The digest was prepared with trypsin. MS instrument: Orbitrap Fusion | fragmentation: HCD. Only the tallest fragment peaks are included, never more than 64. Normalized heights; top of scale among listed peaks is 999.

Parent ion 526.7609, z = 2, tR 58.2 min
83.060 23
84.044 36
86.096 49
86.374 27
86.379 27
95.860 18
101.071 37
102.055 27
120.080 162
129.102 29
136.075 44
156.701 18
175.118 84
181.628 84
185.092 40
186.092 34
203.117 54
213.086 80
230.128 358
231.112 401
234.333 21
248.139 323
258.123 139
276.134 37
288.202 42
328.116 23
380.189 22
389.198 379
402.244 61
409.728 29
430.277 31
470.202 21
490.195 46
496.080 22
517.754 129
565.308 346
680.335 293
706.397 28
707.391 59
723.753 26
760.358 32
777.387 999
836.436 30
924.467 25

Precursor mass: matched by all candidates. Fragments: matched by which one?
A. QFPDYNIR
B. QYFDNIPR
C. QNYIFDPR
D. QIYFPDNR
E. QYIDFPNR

It is A, QFPDYNIR. The b and y ion matches total 9 for A, 2 for B, 2 for C, 2 for D and 2 for E.

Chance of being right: 0.99
Annotation:
ion	m/z
immonium Q-NH3	84.044
immonium L/I	86.096
a(1)+	101.071
immonium F	120.080
immonium Y	136.075
y(1)+	175.118
internal PD-CO	185.092
internal PD	213.086
a(2)+	248.139
b(2)-H2O+	258.123
b(2)+	276.134
y(2)+	288.202
y(6)-H2O++	380.189
y(6)++	389.198
y(3)+	402.244
b(4)-H2O+	470.202
internal PDYN	490.195
prec-H2O++	517.754
y(4)+	565.308
y(5)+	680.335
y(6)-NH3+	760.358
y(6)+	777.387
y(7)+	924.467